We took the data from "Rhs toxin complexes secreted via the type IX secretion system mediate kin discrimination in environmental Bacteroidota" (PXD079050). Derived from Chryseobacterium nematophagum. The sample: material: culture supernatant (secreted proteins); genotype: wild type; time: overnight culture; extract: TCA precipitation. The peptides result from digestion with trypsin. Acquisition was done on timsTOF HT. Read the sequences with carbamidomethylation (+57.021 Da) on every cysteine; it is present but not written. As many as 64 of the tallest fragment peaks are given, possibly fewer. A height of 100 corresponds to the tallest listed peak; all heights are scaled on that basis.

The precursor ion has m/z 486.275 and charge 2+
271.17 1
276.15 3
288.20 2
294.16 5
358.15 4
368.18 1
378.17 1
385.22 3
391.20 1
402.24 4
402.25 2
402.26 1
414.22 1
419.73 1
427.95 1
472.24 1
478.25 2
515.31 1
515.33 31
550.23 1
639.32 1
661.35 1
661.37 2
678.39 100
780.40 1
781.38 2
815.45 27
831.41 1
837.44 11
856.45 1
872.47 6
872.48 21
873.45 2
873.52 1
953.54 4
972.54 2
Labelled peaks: 271.17 -> y2-NH3+; 276.15 -> b3-H2O+; 288.20 -> y2+; 294.16 -> b3+; 358.15 -> internal GHY; 385.22 -> y3-NH3+; 402.24 -> y3+; 414.22 -> internal HYL; 515.33 -> y4+; 661.37 -> y5-NH3+; 678.39 -> y5+; 780.40 -> b7-NH3+; 815.45 -> y6+; 872.48 -> y7+
Possible identities:
* VGHYLNLR 99%
Calculated monoisotopic mass: 970.5348 Da | Share of listed intensity explained: 81% | Bond coverage: 6 of 7 | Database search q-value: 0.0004 | Peptide ends: one end was not made by the enzyme | Residues whose order the peaks leave open: L7-R8